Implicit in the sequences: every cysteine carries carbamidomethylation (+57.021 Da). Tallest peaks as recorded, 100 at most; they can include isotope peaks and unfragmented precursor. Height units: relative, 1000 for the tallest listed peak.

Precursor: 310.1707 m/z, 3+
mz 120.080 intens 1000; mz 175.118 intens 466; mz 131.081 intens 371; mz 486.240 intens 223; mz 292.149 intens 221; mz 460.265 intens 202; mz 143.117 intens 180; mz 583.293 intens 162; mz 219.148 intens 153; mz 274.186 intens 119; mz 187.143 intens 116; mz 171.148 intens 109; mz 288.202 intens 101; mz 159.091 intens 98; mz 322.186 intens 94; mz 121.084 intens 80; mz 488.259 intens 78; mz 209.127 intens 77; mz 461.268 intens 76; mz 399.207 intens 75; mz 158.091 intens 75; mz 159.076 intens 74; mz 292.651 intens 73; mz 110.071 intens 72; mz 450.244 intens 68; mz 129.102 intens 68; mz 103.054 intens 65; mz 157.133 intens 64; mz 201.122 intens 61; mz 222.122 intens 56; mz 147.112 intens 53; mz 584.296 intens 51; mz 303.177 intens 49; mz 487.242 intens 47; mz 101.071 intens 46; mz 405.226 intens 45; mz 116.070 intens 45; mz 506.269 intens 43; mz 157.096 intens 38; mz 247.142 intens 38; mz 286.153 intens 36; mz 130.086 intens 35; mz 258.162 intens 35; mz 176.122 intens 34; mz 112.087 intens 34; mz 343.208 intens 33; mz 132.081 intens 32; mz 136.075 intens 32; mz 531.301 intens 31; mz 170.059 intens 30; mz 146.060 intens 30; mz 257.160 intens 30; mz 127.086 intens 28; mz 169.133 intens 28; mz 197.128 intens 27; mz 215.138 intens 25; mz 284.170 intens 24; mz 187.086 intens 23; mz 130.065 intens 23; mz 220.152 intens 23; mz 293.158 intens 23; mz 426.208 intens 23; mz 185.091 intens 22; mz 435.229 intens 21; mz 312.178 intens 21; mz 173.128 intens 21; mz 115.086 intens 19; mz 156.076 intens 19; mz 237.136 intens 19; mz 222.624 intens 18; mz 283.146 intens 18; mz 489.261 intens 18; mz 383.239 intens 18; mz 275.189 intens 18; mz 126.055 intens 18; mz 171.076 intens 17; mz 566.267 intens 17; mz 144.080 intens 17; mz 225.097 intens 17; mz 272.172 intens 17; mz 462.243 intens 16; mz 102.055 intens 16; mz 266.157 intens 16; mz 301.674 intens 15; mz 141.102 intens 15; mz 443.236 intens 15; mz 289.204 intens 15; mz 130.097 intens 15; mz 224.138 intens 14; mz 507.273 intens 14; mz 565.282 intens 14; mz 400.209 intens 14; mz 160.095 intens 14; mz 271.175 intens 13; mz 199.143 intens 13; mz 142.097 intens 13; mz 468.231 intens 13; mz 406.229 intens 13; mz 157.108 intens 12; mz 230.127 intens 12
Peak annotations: 110.07 immonium H, 112.09 immonium R-NH3, 120.08 immonium F, 121.08 immonium F isotope, 157.10 int PS-CO, 157.11 y_1-H2O, 158.09 y_1-NH3, 169.13 int VP-CO, 171.15 int VV-CO, 175.12 y_1, 176.12 y_1 isotope, 185.09 int PS, 197.13 int VP, 199.14 int VV, 219.15 a_2, 220.15 a_2 isotope, 225.10 int SH, 247.14 b_2, 283.15 y_5-H2O 2+, 292.15 y_5 2+, 292.65 y_5 2+ isotope, 312.18 y_2, 399.21 y_3, 400.21 y_3 isotope, 468.23 y_4-H2O, 486.24 y_4, 487.24 y_4 isotope, 565.28 y_5-H2O, 566.27 y_5-NH3, 583.29 y_5, 584.30 y_5 isotope
Rank 1: FVVPSSHR (prob. 99%)
Precursor mass error: -2.6 ppm; Bond coverage: 6 of 7; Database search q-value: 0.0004; Precursor neutral mass: 927.490 Da; Stretches of unproven order: F1-V2

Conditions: Proteolysis was carried out with trypsin. Note that the data were acquired on Q Exactive HF with HCD fragmentation.